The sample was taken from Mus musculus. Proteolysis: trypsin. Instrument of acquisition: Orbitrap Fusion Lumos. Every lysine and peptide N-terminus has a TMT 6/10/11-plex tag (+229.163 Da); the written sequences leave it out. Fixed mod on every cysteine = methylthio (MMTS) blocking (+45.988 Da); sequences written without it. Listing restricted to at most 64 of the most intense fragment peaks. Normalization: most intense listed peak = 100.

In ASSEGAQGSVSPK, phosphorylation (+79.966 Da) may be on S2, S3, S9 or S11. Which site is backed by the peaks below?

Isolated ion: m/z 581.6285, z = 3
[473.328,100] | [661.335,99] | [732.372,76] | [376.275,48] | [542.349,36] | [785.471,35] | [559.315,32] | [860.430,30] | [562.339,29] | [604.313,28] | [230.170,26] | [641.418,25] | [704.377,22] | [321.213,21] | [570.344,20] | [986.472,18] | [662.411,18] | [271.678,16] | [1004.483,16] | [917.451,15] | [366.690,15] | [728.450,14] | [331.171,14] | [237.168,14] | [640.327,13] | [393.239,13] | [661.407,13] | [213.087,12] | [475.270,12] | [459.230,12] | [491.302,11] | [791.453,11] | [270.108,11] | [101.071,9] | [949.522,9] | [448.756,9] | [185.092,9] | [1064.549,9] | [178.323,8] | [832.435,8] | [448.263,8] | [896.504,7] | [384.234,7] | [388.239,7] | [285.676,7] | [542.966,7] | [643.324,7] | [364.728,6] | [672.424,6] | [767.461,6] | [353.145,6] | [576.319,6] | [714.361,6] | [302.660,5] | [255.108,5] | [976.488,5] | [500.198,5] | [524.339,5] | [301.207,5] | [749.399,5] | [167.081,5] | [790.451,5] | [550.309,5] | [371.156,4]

ASSEGAQGSVS[Phospho]PK, with S11 as the site. Fits S11, not S9: y3 at 640.327 and b9 at 1004.483. Supporting ion data: b5 at 661.335, b6 at 732.372 and b7 at 860.430. Fit: S11, not S3. There is a fit between b5 at 661.335, b6 at 732.372 and b7 at 860.430 and S11, and none between b5 at 661.335, b6 at 732.372 and b7 at 860.430 and S2.

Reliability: 0.99
Fragment matches: immonium Q = 101.07; tag ion = 230.17; y2^2 = 237.17; y3-98^2 = 271.68; b1 = 301.21; y4-98^2 = 321.21; y5-98^2 = 364.73; y1 = 376.28; b2 = 388.24; y6-98^2 = 393.24; y2 = 473.33; b3 = 475.27; y3-98 = 542.35; a4 = 576.32; b4 = 604.31; y3 = 640.33; y4-98 = 641.42; b5-18 = 643.32; b5 = 661.34; a6 = 704.38; b6-18 = 714.36; y5-98 = 728.45; b6 = 732.37; y6-98 = 785.47; a7 = 832.44; b7 = 860.43; b8 = 917.45; a9 = 976.49; b9-18 = 986.47; b9 = 1004.48